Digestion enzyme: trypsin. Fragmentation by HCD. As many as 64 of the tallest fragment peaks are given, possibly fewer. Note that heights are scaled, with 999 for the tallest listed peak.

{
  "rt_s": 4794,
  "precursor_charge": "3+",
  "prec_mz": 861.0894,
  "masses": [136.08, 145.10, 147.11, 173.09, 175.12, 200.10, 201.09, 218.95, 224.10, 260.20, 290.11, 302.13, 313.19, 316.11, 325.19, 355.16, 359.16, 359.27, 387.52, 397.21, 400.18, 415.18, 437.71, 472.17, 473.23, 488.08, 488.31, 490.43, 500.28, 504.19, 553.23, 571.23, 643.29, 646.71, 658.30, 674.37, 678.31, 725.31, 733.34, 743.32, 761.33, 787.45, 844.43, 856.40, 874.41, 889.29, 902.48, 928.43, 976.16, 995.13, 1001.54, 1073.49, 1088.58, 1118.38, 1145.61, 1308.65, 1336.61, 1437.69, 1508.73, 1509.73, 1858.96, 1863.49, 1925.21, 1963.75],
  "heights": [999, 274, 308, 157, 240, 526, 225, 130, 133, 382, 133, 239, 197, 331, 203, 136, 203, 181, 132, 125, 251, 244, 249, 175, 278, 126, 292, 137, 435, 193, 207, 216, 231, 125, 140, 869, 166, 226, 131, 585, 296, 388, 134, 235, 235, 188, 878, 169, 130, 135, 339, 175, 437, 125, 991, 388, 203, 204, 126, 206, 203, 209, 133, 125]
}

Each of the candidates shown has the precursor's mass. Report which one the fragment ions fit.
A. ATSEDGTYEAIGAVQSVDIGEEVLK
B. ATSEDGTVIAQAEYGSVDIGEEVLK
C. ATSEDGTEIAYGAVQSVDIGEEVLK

Answer: B, ATSEDGTVIAQAEYGSVDIGEEVLK.

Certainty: 99%
Fragment matches: 147.11: y1; 260.20: y2; 359.27: y3; 488.31: y4; 674.37: y6; 787.45: y7; 902.48: y8; 1001.54: y9; 1088.58: y10; 1145.61: y11; 1308.65: y12; 1437.69: y13; 1508.73: y14; 173.09: b2; 504.19: b5; 761.33: b8; 874.41: b9; 1073.49: b11; 743.32: b8-H2O; 856.40: b9-H2O; 145.10: a2; 733.34: a8; 200.10: internal AQ; 201.09: internal AE; 302.13: internal SVD; 313.19: internal IAQ; 316.11: internal GEE; 359.16: internal GSVD; 400.18: internal AQAE; 415.18: internal DIGE; 136.08: immonium Y; 1509.73: y14 isotope